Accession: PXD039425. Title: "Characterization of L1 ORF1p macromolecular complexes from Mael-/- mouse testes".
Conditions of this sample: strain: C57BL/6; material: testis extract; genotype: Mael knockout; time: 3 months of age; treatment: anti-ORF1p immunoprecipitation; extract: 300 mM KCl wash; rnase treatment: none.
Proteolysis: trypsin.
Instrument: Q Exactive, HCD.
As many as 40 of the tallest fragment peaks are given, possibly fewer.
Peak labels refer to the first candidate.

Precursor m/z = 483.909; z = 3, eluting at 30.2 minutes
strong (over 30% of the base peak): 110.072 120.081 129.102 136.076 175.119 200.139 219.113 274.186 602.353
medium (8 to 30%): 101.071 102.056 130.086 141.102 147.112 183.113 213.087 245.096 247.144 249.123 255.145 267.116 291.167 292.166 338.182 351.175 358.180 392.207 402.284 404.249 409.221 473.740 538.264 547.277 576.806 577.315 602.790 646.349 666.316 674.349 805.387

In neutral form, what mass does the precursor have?
1448.705 Da, i.e. (m/z − 1.00728) × 3.

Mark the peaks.
102.056  E immonium
110.072  H immonium
120.081  F immonium
129.102  y_1-H2O
130.086  y_1-NH3
136.076  Y immonium
147.112  y_1
200.139  a_2
392.207  y_6^2
402.284  y_3
473.740  y_7^2
538.264  y_8-H2O^2
547.277  y_8^2
602.790  y_9-H2O^2
646.349  y_5

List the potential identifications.
NLEFYHEDVRK, confident

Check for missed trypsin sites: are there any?
1, located after R10.

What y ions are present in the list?
y1, y3, y5, y6, y7 and y8.

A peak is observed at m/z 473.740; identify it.
The ion observed at m/z 473.740 is y_7^2. It represents the last 7 residues (YHEDVRK), charge 2+.

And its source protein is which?
Sickle tail protein (Skt, A2AQ25), residues 1181 to 1191; the same sequence is also encoded elsewhere (other genes: 1).